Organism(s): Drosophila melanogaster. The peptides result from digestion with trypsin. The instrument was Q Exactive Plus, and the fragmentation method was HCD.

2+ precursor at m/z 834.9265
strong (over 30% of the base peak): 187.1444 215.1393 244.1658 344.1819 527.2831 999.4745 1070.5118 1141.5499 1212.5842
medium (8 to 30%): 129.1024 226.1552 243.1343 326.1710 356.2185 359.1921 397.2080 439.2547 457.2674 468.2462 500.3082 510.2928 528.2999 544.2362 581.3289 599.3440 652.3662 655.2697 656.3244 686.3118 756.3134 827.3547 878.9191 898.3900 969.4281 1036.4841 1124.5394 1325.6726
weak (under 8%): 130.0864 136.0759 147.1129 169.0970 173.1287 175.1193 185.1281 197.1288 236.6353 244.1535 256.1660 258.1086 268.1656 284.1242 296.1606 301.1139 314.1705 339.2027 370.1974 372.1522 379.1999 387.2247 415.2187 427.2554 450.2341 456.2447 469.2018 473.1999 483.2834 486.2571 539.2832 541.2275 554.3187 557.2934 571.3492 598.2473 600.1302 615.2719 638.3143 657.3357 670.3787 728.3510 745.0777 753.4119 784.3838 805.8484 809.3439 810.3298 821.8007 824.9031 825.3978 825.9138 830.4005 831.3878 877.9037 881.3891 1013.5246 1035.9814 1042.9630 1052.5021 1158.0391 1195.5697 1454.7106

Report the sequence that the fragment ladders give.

From precursor m/z 834.9265 and charge 2+, the neutral mass comes to 1667.838 Da.

Stepping through the y ions from the C-terminus, beginning from water plus a proton (19.018):
y1 147.1129: +128.0951 = K
y2 244.1658: +97.0529 = P
y3 359.1921: +115.0263 = D
y5 527.2831: +168.0910 = possibly A + P
y6 656.3244: +129.0413 = E
y7 784.3838: +128.0594 = Q
y9 999.4745: +215.0907 = possibly N + T, or Q + S
y10 1070.5118: +71.0373 = A
y11 1141.5499: +71.0381 = A
y12 1212.5842: +71.0343 = A
y13 1325.6726: +113.0884 = L/I
y14 1454.7106: +129.0380 = E
The last y ion falls 214.14 short of MH+, which corresponds to possibly L/I + T

b-ion ladder, read starting at the N-terminus, from a single proton (1.007):
b2 215.1393: +214.1320 = possibly L/I + T
b3 344.1819: +129.0426 = E
b4 457.2674: +113.0855 = L/I
b5 528.2999: +71.0325 = A
b6 599.3440: +71.0441 = A
b7 670.3787: +71.0347 = A
b ion 1013.5246: +343.1459 = an open gap

The steps fix [gap 214.1320]ELAAA[gap 215.0907]QE[gap 168.0910]DPK, where a mass stands for residues that they leave open. L is written for L/I.

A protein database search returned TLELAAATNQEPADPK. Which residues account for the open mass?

214.1320 = TL (calculated 214.132)
215.0907 = TN (calculated 215.091)
168.0910 = PA (calculated 168.090)
The peptide's calculated mass is 1667.837 Da.

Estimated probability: 0.99
Peak assignments: 147.1129: y1, 244.1658: y2, 359.1921: y3, 527.2831: y5, 656.3244: y6, 784.3838: y7, 999.4745: y9, 1070.5118: y10, 1141.5499: y11, 1212.5842: y12, 1325.6726: y13, 1454.7106: y14, 215.1393: b2, 344.1819: b3, 457.2674: b4, 528.2999: b5, 599.3440: b6, 670.3787: b7, 1013.5246: b10, 129.1024: y1-H2O, 130.0864: y1-NH3, 226.1552: y2-H2O, 638.3143: y6-H2O, 1052.5021: y10-H2O, 1195.5697: y12-NH3, 197.1288: b2-H2O, 326.1710: b3-H2O, 439.2547: b4-H2O, 510.2928: b5-H2O, 581.3289: b6-H2O, 652.3662: b7-H2O, 753.4119: b8-H2O, 187.1444: a2, 500.3082: a5, 571.3492: a6, 825.9138: parent-H2O^2+, 169.0970: int PA, 185.1281: int LA, 243.1343: int LE, 256.1660: int LAA, 258.1086: int QE, 284.1242: int PAD, 296.1606: int ELA-H2O, 314.1705: int ELA, 356.2185: int LEL, 372.1522: int NQE, 427.2554: int LELA, 469.2018: int NQEP, 473.1999: int TNQE